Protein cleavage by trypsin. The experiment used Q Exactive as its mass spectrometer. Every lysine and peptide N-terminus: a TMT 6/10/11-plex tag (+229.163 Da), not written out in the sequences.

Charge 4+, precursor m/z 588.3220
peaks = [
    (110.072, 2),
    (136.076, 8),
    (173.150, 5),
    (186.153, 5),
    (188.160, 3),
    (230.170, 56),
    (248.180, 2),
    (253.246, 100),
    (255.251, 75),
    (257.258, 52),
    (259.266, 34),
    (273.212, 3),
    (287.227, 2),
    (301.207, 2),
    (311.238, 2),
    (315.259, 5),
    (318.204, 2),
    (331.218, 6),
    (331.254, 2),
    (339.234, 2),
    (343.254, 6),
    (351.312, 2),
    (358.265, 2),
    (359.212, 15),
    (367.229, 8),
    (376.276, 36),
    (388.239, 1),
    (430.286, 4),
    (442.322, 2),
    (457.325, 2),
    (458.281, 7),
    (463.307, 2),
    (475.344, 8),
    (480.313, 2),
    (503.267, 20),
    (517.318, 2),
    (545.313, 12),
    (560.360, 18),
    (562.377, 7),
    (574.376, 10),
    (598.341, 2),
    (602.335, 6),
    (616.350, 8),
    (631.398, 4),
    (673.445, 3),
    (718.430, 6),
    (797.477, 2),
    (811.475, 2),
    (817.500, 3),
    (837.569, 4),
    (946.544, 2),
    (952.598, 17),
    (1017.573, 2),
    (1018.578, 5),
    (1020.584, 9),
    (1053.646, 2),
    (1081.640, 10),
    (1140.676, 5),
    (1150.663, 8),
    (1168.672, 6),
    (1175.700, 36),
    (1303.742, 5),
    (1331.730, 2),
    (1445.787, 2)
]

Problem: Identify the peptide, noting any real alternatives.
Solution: HLKDESYNNNDSVK
Match probability: 99%

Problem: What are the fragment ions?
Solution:
mz,ion
376.28,y1+
475.34,y2+
562.38,y3+
367.23,b1+
480.31,b2+
837.57,b3+
952.60,b4+
318.20,b4+++
1081.64,b5+
1168.67,b6+
1331.73,b7+
1445.79,b8+
358.27,y1-H2O+
1150.66,b6-H2O+
339.23,a1+
1053.65,a5+
1140.68,a6+
1303.74,a7+
110.07,imm. H
136.08,imm. Y
230.17,whole tag

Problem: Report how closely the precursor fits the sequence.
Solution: The calculated value is m/z 588.3206, and the resulting error is +2.4 ppm.

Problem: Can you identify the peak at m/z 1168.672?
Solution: m/z 1168.672, ion b6+, the first 6 residues (HLKDES), charge 1+.

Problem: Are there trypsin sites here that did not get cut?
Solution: The peptide has 1, after K3.

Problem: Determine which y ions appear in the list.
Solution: y1, y2 and y3.